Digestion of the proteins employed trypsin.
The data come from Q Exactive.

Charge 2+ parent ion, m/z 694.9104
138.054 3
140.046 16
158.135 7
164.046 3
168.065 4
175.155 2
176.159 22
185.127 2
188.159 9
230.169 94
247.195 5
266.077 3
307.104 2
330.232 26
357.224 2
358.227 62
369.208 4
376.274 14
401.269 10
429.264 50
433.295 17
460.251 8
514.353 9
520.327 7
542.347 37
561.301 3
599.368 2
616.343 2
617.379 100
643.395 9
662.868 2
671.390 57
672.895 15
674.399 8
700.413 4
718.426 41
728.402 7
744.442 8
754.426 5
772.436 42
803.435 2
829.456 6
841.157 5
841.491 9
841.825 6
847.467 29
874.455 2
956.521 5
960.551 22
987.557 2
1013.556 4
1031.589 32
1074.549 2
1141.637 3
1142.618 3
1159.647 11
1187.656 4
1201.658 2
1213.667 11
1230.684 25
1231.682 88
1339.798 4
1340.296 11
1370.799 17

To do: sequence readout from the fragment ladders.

The uncharged mass of the precursor at m/z 694.9104 (2+) is 1387.806 Da.

y series from the C-terminal end, starting value H2O + H+ (19.018):
y1 376.274: +357.256 = K(+229.16)
y2 433.295: +57.021 = G
y3 520.327: +87.032 = S
y4 617.379: +97.052 = P
y5 718.426: +101.047 = T
y6 847.467: +129.041 = E
y7 960.551: +113.084 = L/I
y8 1031.589: +71.038 = A
Gap from the last y ion to MH+: 357.22 = Q with the terminal +229.16

The b series is read from the N-terminus and starts from a proton (1.007):
b1 358.227: +357.220 = Q with the terminal +229.16
b2 429.264: +71.037 = A
b3 542.347: +113.083 = L/I
b4 671.390: +129.043 = E
b5 772.436: +101.046 = T
b7 956.521: +184.085 = a mass that would fit P + S
Interval from the last b ion to the full peptide (MH+ less H2O): 414.28 = a mass that would fit G + K(+229.16)

Record: peptide (tmt)-QALETPSGK(tmt), matched; mass 1387.808 Da, calculated. Telling L from I takes more than these masses.

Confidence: very high
Annotated peaks: 376.274 [y1+]; 433.295 [y2+]; 520.327 [y3+]; 617.379 [y4+]; 718.426 [y5+]; 847.467 [y6+]; 960.551 [y7+]; 1031.589 [y8+]; 358.227 [b1+]; 429.264 [b2+]; 542.347 [b3+]; 671.390 [b4+]; 772.436 [b5+]; 956.521 [b7+]; 599.368 [y4-H2O+]; 700.413 [y5-H2O+]; 829.456 [y6-H2O+]; 754.426 [b5-H2O+]; 330.232 [a1+]; 401.269 [a2+]; 514.353 [a3+]; 643.395 [a4+]; 744.442 [a5+]; 185.127 [int. AL]; 230.169 [tag ion]